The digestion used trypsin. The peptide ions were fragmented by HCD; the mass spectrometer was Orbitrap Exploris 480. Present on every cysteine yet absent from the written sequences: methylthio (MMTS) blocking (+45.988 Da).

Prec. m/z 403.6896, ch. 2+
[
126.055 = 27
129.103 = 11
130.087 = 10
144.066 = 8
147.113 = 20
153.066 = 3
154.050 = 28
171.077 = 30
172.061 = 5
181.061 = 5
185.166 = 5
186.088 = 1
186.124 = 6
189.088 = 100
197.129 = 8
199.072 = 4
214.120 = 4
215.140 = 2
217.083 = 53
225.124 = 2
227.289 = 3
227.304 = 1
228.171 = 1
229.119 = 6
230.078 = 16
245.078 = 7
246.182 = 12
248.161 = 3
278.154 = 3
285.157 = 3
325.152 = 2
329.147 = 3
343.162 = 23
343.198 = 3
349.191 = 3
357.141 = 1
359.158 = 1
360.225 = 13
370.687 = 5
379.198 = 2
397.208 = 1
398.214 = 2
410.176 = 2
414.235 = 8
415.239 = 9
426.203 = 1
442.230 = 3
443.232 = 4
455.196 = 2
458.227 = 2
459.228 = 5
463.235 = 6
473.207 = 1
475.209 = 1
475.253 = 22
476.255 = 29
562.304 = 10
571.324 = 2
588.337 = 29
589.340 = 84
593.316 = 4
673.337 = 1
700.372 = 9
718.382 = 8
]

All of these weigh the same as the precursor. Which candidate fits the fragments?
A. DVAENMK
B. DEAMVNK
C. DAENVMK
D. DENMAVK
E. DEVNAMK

The peptide is DEVNAMK (E). Matched b and y ions by option: 2 for A, 4 for B, 2 for C, 4 for D and 6 for E.

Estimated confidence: firm
Identified fragments: 217.083 = a2+, 147.113 = y1+, 129.103 = y1-H2O+, 130.087 = y1-NH3+, 562.304 = y5+, 245.078 = b2+, 463.235 = y4+, 278.154 = y2+, 349.191 = y3+, 673.337 = y6-H2O+